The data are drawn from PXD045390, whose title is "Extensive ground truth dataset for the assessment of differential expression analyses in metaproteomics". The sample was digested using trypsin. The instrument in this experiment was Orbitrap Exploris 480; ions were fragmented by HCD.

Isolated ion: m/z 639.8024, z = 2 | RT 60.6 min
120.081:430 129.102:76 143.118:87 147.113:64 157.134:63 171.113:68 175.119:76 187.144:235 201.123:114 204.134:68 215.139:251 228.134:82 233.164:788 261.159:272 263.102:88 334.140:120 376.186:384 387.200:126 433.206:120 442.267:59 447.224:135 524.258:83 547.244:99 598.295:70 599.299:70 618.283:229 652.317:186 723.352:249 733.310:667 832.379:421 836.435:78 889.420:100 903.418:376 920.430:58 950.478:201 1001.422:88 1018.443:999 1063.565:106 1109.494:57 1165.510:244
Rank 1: IFDAVDANNDGK
How sure: almost certain
Modifications: none
Bonds covered: 10 of 11
Observed mass: 1277.590 Da
Order not fixed by the main ion series: N9-D10
Peak labels:
- 147.11: y1
- 204.13: y2
- 433.21: y4
- 547.24: y5
- 618.28: y6
- 733.31: y7
- 832.38: y8
- 903.42: y9
- 1018.44: y10
- 1165.51: y11
- 261.16: b2
- 376.19: b3
- 447.22: b4
- 129.10: y1-H2O
- 1001.42: y10-NH3
- 233.16: a2
- 143.12: int(AV-CO)
- 171.11: int(AV)
- 263.10: int(FD)
- 334.14: int(FDA)
- 120.08: immonium F